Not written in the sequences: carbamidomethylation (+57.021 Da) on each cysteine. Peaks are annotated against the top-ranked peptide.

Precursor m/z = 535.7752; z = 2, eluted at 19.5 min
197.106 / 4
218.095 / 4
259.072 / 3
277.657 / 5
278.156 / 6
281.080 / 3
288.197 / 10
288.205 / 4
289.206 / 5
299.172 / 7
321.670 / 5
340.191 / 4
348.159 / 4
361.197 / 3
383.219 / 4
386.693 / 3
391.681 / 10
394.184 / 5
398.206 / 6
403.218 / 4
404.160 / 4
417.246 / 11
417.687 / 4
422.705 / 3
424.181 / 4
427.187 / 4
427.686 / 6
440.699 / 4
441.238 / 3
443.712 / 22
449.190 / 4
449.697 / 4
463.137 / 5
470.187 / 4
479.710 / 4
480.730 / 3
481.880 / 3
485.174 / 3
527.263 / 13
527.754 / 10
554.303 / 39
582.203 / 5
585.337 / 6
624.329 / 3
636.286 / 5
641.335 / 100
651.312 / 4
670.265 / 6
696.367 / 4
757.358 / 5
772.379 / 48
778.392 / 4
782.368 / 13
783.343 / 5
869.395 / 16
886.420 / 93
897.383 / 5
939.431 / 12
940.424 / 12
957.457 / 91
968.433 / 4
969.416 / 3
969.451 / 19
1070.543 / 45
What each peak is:
277.657: y4^2
288.205: y2
299.172: b3
386.693: y6^2
404.160: internal ANMS
417.246: y3
443.712: y7^2
527.263: parent-NH3^2
554.303: y4
636.286: b6-H2O
641.335: y5
772.379: y6
783.343: b7
869.395: y7-NH3
886.420: y7
940.424: y8-NH3
957.457: y8
1070.543: parent
Assignment: LANMSHELR (likely) / LANMSHEIR (long shot)

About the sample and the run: The sample was obtained from Caulobacter vibrioides NA1000. Recorded for this sample: strain: NA1000; material: whole cells. The proteins were cleaved with trypsin. The measurements were made on timsTOF Pro.